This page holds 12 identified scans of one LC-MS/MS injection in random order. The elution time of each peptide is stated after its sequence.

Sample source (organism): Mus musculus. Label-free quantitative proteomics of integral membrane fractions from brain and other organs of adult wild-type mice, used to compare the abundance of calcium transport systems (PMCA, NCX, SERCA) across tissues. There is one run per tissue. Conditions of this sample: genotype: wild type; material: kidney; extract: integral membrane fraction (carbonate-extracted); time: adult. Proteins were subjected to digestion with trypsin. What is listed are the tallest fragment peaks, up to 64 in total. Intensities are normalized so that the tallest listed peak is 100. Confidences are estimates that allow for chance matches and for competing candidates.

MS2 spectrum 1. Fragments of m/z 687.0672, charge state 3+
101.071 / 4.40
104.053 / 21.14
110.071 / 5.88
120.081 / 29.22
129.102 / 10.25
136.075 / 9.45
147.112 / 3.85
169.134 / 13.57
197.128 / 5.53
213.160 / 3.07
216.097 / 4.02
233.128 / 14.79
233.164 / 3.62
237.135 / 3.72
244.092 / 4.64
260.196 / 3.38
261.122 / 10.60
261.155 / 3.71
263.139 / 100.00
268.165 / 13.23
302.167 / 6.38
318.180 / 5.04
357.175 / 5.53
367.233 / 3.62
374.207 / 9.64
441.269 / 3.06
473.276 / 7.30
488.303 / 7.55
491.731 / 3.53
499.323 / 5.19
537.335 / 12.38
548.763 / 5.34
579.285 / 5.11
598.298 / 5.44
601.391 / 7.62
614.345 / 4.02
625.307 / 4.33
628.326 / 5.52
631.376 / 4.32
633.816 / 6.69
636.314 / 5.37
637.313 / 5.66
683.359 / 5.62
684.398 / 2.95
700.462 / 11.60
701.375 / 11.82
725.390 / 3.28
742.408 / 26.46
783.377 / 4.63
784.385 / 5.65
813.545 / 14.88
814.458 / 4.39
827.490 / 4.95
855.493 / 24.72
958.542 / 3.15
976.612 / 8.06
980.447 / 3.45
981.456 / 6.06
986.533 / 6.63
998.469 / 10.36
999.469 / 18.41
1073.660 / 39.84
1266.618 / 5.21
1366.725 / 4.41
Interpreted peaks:
ion	m/z
y1	147.112
y2	260.196
y4	488.303
y5	601.391
y6	700.462
y7	813.545
y8	976.612
y9	1073.660
y9^2	537.335
b5	499.323
b6	614.345
b7	742.408
b8	855.493
b9	986.533
y1-H2O	129.102
b7-NH3	725.390
a9	958.542
int. IDQ	357.175
int. PYL	374.207
int. LVLD	441.269
int. PYLV	473.276
immonium Q	101.071
immonium M	104.053
immonium Y	136.075
Proposed peptide: KVSAIDQLMPYLVLDILK
Certainty: very high, 99%
Eluted at 142.2 min

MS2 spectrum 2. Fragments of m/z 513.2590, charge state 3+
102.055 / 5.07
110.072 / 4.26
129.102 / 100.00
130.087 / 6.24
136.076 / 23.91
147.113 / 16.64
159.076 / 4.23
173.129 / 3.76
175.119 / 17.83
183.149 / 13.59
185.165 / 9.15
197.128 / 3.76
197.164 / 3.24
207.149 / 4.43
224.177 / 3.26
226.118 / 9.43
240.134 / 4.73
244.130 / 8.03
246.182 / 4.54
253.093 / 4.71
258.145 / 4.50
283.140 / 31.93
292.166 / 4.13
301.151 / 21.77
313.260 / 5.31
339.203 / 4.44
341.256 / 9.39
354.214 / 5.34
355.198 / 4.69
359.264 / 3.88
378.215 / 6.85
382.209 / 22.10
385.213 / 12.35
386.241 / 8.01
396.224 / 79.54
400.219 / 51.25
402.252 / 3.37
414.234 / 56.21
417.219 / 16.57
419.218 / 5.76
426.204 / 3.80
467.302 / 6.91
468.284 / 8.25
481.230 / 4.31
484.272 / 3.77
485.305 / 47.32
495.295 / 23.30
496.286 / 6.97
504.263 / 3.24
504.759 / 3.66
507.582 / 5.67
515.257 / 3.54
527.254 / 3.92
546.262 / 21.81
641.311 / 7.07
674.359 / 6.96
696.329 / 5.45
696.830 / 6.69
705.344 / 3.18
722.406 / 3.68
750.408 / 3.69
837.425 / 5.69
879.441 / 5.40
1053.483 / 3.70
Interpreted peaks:
ion	m/z
y1	175.119
y4	417.219
y5	546.262
y6	674.359
y7	837.425
y7^2	419.218
y9	1053.483
y9^2	527.254
y11^2	641.311
y12^2	705.344
y12-H2O^2	696.329
y12-NH3^2	696.830
b2-NH3	240.134
precursor-NH3^3	507.582
immonium E	102.055
immonium Y	136.076
Proposed peptide: KQLDSEYKEGGQR
Certainty: very high, 99%
Eluted at 26.7 min

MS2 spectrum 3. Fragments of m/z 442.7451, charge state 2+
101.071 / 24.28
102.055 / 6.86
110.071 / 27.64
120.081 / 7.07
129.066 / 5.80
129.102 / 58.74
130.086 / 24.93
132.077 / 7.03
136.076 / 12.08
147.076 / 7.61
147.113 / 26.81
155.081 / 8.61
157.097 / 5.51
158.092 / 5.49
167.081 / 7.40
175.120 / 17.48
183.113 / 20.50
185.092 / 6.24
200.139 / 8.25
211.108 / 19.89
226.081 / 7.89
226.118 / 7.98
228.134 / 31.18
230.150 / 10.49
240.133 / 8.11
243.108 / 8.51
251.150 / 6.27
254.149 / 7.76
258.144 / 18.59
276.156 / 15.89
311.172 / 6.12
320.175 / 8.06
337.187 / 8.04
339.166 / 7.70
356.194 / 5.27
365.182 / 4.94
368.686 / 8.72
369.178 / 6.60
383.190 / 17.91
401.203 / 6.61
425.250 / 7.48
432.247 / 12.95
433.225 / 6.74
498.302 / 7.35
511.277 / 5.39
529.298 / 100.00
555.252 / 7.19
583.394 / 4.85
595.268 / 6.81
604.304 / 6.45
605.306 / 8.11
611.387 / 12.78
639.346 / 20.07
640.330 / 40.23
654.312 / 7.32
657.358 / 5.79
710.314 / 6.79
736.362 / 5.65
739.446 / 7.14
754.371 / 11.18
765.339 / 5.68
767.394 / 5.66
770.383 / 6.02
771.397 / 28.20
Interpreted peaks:
ion	m/z
y1	147.113
y2	276.156
y4	432.247
y5	529.298
y6	657.358
y7	771.397
b2	228.134
b3	356.194
y1-H2O	129.102
y1-NH3	130.086
y2-H2O	258.144
y6-H2O	639.346
y6-NH3	640.330
y6-H2O^2	320.175
y7-NH3	754.371
b2-NH3	211.108
b3-NH3	339.166
a2	200.139
int. PG	155.081
int. GV	157.097
int. QP	226.118
int. NQ	243.108
int. PGV	254.149
int. PGVE	383.190
immonium Q	101.071
immonium E	102.055
Proposed peptide: LNQPGVEK
Certainty: very high, 99%
Eluted at 29.5 min

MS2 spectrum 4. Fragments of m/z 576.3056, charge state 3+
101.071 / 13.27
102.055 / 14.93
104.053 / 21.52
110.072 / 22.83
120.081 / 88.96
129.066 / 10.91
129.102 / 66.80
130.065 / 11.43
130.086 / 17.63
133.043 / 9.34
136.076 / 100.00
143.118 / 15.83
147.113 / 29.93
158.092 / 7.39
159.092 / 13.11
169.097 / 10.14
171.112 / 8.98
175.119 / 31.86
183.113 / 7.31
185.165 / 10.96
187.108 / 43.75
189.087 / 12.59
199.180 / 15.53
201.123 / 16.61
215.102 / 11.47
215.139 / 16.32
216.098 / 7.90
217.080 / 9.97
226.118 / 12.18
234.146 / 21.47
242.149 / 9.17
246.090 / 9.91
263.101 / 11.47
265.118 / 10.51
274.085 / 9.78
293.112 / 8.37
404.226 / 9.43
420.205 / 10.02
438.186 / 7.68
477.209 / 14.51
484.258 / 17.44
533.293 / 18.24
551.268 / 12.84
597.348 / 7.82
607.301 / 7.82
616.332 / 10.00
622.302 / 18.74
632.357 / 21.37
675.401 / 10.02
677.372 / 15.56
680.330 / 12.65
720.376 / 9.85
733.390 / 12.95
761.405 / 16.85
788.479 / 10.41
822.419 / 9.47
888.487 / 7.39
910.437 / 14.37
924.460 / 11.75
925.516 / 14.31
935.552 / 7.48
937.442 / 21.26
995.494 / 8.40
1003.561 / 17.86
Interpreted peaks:
ion	m/z
y1	147.113
y2	234.146
y4	420.205
y5	533.293
y6	632.357
y7	761.405
y8	924.460
y9	995.494
b3	404.226
y1-H2O	129.102
y1-NH3	130.086
immonium Q	101.071
immonium E	102.055
immonium F	120.081
immonium Y	136.076
Proposed peptide: FKQISQAYEVLADSK
Certainty: very high, 99%
Further peaks fit a co-eluting peptide: DVDSLALC[Carbamidomethyl]MK [z=2] - b2 215.102, y4 551.268, y5 622.302, y7 822.419, y8 937.442
Eluted at 89.9 min

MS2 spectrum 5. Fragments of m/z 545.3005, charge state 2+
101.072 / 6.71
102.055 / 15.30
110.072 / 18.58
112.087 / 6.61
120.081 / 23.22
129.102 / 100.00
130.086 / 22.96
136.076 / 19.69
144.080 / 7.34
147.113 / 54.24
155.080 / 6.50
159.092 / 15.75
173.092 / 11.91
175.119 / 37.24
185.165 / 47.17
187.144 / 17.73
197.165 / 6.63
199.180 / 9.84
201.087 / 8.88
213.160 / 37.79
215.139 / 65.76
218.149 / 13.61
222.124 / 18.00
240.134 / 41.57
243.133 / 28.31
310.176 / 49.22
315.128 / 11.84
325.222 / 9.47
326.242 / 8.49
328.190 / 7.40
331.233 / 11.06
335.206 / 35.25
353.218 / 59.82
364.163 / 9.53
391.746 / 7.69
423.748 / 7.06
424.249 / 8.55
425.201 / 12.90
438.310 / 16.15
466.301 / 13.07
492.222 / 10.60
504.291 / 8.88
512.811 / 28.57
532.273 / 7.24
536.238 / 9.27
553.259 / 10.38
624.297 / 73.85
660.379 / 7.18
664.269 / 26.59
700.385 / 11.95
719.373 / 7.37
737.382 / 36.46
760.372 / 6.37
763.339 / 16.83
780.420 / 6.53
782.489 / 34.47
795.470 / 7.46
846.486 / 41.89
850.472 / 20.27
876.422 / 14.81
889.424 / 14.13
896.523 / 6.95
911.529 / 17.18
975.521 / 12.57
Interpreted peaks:
ion	m/z
y1	147.113
y2	310.176
y3	425.201
y4	553.259
y5	624.297
y6	737.382
y7	850.472
b2	240.134
b3	353.218
b4	466.301
b7	780.420
y1-H2O	129.102
y1-NH3	130.086
y4-NH3	536.238
y6-H2O	719.373
b2-H2O	222.124
b3-H2O	335.206
a3	325.222
a4	438.310
int. AQD	315.128
immonium Q	101.072
immonium Y	136.076
Proposed peptide: [Gln->pyro-Glu]-QKLIAQDYK
Certainty: very high, 99%
Eluted at 59.6 min

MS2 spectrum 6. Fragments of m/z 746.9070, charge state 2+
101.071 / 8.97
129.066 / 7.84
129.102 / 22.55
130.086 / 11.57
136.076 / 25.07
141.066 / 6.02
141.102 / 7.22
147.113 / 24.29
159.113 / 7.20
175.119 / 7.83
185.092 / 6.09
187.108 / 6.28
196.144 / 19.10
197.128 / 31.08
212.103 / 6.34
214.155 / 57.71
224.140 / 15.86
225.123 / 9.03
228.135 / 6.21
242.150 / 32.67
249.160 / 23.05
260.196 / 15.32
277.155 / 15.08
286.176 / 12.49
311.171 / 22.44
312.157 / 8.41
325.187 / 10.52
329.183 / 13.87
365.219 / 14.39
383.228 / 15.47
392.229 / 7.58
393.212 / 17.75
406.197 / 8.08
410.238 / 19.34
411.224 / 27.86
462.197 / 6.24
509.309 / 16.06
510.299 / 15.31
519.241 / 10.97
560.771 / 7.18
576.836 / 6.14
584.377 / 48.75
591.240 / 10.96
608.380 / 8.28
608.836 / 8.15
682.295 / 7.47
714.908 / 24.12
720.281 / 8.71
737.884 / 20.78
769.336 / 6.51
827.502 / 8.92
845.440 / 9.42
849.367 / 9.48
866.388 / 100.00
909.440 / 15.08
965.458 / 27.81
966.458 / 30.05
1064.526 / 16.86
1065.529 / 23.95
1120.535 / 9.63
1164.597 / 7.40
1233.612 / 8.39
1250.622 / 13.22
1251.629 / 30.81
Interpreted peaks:
ion	m/z
y1	147.113
y2	260.196
y5	584.377
y7	827.502
y10^2	608.836
b2	277.155
b3	406.197
b7	909.440
b9	1120.535
b9^2	560.771
b10	1233.612
y1-H2O	129.102
y1-NH3	130.086
y10-CH4SO^2	576.836
b7-CH4SO	845.440
a2	249.160
precursor-CH4SO^2	714.908
int. PNI	325.187
immonium Y	136.076
Proposed peptide: YLEM[Oxidation]LKDPNIIK
Certainty: very high, 99%
Further peaks fit a co-eluting peptide: QLSVVVPSYNEEK [z=2] - b2 242.150, b3 329.183, y4 519.241, y6 769.336, y7 866.388, y8 965.458, y9 1064.526, y11 1250.622
Eluted at 82.4 min

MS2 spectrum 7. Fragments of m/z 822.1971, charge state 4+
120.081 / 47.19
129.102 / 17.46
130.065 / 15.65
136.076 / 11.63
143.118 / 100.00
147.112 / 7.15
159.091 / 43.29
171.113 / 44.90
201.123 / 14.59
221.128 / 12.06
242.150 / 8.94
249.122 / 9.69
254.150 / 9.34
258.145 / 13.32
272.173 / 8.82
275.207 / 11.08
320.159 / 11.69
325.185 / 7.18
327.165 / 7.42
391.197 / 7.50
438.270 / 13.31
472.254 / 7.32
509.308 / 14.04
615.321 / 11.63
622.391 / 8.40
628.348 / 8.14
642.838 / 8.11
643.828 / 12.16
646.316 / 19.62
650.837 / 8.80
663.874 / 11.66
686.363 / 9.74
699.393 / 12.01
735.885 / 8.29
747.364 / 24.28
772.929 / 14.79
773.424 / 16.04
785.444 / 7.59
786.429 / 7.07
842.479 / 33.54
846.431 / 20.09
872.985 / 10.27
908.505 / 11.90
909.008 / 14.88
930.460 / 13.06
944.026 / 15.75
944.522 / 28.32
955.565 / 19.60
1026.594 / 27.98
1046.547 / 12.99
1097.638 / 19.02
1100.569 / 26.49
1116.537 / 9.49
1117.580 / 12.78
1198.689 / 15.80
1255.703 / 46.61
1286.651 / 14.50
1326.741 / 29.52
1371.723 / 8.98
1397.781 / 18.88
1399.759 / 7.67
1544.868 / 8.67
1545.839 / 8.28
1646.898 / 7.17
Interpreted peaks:
ion	m/z
y1	147.112
y2	275.207
y3	438.270
y4	509.308
y5	622.391
y7	842.479
y8	955.565
y9	1026.594
y10	1097.638
y11	1198.689
y12	1255.703
y12^2	628.348
y13	1326.741
y13^2	663.874
y14	1397.781
y14^2	699.393
y15^2	772.929
y17^2	872.985
y18^2	908.505
y19^2	944.026
b2	171.113
b3	258.145
b11	1100.569
b12	1286.651
b12^2	643.828
b14^2	735.885
y1-H2O	129.102
b4-H2O	327.165
a2	143.118
int. LS	201.123
int. TF-CO	221.128
int. AAV	242.150
int. TF	249.122
int. TFA	320.159
int. TFAA	391.197
immonium F	120.081
immonium Y	136.076
immonium W	159.091
y15^2 iso1	773.424
y18^2 iso1	909.008
y19^2 iso1	944.522
Proposed peptide: GLSSNSAVRVEWIAAVTFAAGTAALGYLAYKK
Certainty: very high, 99%
Eluted at 146.1 min

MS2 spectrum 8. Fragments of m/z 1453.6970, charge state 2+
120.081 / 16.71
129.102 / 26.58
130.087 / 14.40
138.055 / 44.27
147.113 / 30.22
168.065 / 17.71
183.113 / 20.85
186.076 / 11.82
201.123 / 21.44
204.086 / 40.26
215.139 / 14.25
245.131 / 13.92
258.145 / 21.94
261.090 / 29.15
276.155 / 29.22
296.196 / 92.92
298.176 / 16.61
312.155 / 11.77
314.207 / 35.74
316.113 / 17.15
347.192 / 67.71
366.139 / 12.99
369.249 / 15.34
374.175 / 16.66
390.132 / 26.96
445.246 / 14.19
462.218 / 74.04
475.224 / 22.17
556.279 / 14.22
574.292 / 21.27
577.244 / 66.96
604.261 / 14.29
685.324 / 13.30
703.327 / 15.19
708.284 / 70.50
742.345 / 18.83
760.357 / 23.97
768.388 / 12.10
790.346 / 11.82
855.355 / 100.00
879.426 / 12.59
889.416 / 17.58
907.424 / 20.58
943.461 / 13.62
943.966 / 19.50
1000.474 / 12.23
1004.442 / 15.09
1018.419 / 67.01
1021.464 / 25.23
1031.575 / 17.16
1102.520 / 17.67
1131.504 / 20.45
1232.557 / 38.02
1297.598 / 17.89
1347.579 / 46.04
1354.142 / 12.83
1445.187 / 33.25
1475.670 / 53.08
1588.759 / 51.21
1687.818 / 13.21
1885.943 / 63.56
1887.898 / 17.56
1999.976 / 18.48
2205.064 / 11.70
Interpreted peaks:
ion	m/z
y1	147.113
y2	276.155
y3	347.192
y4	462.218
y5	577.244
y6	708.284
y7	855.355
y8	1018.419
y9	1131.504
y10	1232.557
y11	1347.579
y12	1475.670
y13	1588.759
y14	1687.818
y16	1885.943
y16^2	943.461
y17	1999.976
y17^2	1000.474
y19^2	1102.520
b2	201.123
b3	314.207
b4	445.246
b5	574.292
b6	703.327
b7	760.357
b8	907.424
b9	1021.464
y1-H2O	129.102
y1-NH3	130.087
y2-H2O	258.145
b2-H2O	183.113
b3-H2O	296.196
b5-H2O	556.279
b6-H2O	685.324
b7-H2O	742.345
b8-H2O	889.416
b9-NH3	1004.442
b16-H2O^2	879.426
precursor-NH3^2	1445.187
int. TL	215.139
int. LM	245.131
int. ME	261.090
int. PTV	298.176
int. EEG	316.113
int. LME	374.175
int. MEE	390.132
int. TLME	475.224
immonium F	120.081
y16^2 iso1	943.966
Proposed peptide: VTLMEEGFNPTVIKDTLYFMDDAEK
Certainty: very high, 99%
Eluted at 138.7 min

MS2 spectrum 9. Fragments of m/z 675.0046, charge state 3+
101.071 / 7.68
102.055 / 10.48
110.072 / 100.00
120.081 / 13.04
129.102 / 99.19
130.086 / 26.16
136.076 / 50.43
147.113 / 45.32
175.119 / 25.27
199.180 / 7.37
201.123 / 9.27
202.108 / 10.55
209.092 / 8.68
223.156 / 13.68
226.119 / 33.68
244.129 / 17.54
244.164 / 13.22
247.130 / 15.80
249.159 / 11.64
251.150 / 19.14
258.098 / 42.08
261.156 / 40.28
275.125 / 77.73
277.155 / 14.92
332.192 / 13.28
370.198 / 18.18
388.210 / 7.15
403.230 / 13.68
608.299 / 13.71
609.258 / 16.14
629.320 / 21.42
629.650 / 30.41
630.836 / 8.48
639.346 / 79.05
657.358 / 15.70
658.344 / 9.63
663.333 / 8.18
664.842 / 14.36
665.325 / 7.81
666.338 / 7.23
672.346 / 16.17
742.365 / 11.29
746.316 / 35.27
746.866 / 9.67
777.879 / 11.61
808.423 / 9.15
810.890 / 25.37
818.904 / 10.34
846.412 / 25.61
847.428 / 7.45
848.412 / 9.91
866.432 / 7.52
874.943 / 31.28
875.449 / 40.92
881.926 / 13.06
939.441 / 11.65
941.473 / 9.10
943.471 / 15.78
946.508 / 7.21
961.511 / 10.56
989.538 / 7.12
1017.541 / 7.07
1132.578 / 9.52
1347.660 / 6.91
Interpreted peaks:
ion	m/z
y1	147.113
y2	261.156
y3	332.192
y4	403.230
y7	808.423
y11^2	639.346
y15^2	874.943
y16^2	943.471
y16^3	629.320
b2	275.125
b3	388.210
b6	746.316
b10^2	608.299
b11^2	664.842
b13^2	810.890
b14^2	846.412
b15^2	881.926
y1-H2O	129.102
y1-NH3	130.086
y2-NH3	244.129
y11-NH3^2	630.836
y15-NH3^2	866.432
b3-H2O	370.198
a2	247.130
int. HL-CO	223.156
int. LY-CO	249.159
int. HL	251.150
int. LY	277.155
immonium Q	101.071
immonium E	102.055
immonium H	110.072
immonium Y	136.076
y16^3 iso1	629.650
y15^2 iso1	875.449
Proposed peptide: HHLQDDVRVDLYEAANK
Certainty: very high, 99%
Eluted at 78.9 min

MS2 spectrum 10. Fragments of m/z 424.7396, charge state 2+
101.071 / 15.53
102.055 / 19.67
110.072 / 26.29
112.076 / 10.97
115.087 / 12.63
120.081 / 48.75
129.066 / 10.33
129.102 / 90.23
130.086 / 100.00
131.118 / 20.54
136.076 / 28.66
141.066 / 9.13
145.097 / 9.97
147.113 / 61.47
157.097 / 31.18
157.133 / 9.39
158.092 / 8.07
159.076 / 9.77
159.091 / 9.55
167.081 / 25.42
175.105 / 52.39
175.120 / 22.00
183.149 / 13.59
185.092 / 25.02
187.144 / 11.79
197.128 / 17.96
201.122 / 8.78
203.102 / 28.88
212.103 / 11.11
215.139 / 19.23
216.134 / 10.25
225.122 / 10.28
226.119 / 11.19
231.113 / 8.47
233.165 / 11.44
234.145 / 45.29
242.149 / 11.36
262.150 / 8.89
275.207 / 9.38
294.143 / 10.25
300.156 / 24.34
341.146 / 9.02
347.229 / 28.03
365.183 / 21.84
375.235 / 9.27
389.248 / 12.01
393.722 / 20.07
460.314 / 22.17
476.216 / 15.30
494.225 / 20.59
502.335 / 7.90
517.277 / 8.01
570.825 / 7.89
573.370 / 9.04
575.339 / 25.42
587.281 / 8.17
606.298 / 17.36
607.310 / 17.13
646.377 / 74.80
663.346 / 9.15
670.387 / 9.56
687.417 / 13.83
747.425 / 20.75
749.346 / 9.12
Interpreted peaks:
ion	m/z
y1	147.113
y2	234.145
y3	347.229
y4	460.314
y5	575.339
y6	646.377
y7	747.425
b2	203.102
y1-H2O	129.102
y1-NH3	130.086
y2-H2O	216.134
b2-H2O	185.092
a2	175.105
int. ADI	300.156
Proposed peptide: TTADILSK
Certainty: very high, 99%
Further peaks fit a co-eluting peptide: LQQTLNALNKK [z=3] - b2 242.149, y2 275.207, y3 389.248, y4 502.335, y5 573.370, y6 687.417
Eluted at 47.2 min

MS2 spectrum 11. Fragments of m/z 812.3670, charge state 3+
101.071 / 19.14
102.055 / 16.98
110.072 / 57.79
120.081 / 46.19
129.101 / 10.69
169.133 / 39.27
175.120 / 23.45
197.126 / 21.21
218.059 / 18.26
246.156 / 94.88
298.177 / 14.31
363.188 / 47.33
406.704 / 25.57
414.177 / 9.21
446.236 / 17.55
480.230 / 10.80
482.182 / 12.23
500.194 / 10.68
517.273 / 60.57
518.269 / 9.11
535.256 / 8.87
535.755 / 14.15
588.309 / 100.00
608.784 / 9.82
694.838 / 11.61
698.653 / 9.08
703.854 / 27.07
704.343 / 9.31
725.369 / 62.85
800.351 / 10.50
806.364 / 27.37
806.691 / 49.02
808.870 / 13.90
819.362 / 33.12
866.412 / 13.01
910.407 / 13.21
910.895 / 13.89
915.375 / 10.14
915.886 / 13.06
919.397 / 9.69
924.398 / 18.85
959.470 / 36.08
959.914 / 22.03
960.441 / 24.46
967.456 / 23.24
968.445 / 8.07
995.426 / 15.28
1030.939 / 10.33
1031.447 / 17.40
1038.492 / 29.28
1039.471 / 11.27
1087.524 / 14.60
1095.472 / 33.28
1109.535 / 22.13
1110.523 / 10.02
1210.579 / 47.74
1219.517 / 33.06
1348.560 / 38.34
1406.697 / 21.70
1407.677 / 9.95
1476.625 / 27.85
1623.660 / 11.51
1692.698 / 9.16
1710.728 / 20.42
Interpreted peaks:
ion	m/z
y1	175.120
y2	246.156
y4	446.236
y5	517.273
y6	588.309
y7	725.369
y7^2	363.188
y8^2	406.704
y9	959.470
y9^2	480.230
y10	1087.524
y11^2	608.784
y15^2	808.870
y17^2	968.445
b5	500.194
b7	819.362
b11	1219.517
b12	1348.560
b13	1476.625
b15	1710.728
b16^2	924.398
b17^2	959.914
b18^2	995.426
b19^2	1030.939
b20^2	1095.472
y10-H2O^2	535.256
y10-NH3^2	535.755
y15-NH3^2	800.351
y19-H2O^2	1038.492
b5-H2O	482.182
b15-H2O	1692.698
b16-H2O^2	915.375
b16-NH3^2	915.886
precursor-H2O^3	806.364
precursor-NH3^3	806.691
int. TYRP	518.269
immonium Q	101.071
immonium E	102.055
immonium H	110.072
immonium F	120.081
b19^2 iso1	1031.447
Proposed peptide: [Gln->pyro-Glu]-QTEGTYRPSSEEQFSHAAAEAR
Certainty: very high, 99%
Eluted at 67.9 min

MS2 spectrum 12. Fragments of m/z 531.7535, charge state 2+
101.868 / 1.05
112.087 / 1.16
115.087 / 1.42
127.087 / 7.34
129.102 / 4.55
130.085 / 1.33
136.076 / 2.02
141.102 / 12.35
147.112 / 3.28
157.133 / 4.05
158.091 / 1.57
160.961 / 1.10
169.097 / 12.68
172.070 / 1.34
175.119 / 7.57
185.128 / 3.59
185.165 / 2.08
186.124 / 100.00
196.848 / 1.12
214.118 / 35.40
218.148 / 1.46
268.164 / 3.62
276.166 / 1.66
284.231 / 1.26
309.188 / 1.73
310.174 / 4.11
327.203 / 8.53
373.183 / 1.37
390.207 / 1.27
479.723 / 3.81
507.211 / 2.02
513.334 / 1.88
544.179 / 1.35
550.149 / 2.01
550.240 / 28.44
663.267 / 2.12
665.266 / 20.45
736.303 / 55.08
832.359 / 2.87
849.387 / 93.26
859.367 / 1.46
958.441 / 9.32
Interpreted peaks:
ion	m/z
y1	175.119
y2	276.166
y3	390.207
y4	550.240
y5	665.266
y6	736.303
y7	849.387
b2	214.118
b3	327.203
y1-NH3	158.091
y3-NH3	373.183
y7-NH3	832.359
b3-H2O	309.188
b3-NH3	310.174
a2	186.124
int. LA-CO	157.133
int. LA	185.128
immonium R-NH3	112.087
Proposed peptide: NVLADC[Carbamidomethyl]NTR
Certainty: very high, 99%
Eluted at 37.9 min